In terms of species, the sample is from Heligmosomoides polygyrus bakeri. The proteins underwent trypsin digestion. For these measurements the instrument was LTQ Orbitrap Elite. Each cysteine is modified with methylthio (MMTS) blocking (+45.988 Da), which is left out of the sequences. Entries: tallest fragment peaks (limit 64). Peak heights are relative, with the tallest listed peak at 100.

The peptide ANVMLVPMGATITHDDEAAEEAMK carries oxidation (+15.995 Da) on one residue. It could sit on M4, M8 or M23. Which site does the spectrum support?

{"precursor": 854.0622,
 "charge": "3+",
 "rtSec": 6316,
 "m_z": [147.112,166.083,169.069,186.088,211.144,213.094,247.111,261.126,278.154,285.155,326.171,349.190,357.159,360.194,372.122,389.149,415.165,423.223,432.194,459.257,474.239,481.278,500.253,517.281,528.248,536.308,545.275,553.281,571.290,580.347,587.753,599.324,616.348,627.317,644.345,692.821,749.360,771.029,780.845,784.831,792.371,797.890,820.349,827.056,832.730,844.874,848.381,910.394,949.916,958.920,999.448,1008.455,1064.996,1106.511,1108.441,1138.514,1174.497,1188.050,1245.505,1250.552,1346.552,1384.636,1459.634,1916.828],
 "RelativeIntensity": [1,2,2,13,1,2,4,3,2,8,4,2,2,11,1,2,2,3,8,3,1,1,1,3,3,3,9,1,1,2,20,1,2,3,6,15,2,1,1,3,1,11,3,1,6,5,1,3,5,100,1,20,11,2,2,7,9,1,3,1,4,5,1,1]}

y18^2 at 958.920, y19^2 at 1008.455 and y20^2 at 1064.996 will fit M4 but will not fit M8. The fragment evidence, y18^2 at 958.920, y19^2 at 1008.455 and y20^2 at 1064.996, agrees with M4 but not with M23. Assigned site M4: ANVM(ox)LVPMGATITHDDEAAEEAMK.

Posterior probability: 0.99
Explained peaks: y18^2 = 958.920; y19^2 = 1008.455; b2 = 186.088; VM(ox)L internal = 360.194; y20^2 = 1064.996; b5 = 545.275; b4 = 432.194; b3 = 285.155; y21^2 = 1138.514; prec-CH4SO^3 = 832.730; b6 = 644.345; y16^2 = 844.874; y18-H2O^2 = 949.916; y12 = 1346.552; VM(ox) internal = 247.111; y2-NH3 = 261.126; b6-NH3 = 627.317; y11 = 1245.505; b5-NH3 = 528.248; y17^2 = 910.394; a5 = 517.281; y2 = 278.154; b4-NH3 = 415.165; y3 = 349.190; b6-CH4SO = 580.347; y10 = 1108.441; y21-CH4SO^2 = 1106.511; PMGA internal = 357.159; a6 = 616.348; b5-CH4SO = 481.278; y22^2 = 1188.050; y14^2 = 780.845; y18 = 1916.828; y1 = 147.112; y19-H2O^2 = 999.448; PMGATI internal = 571.290; NVM(ox)L internal = 474.239; y13 = 1459.634; y22^3 = 792.371; prec-NH3^3 = 848.381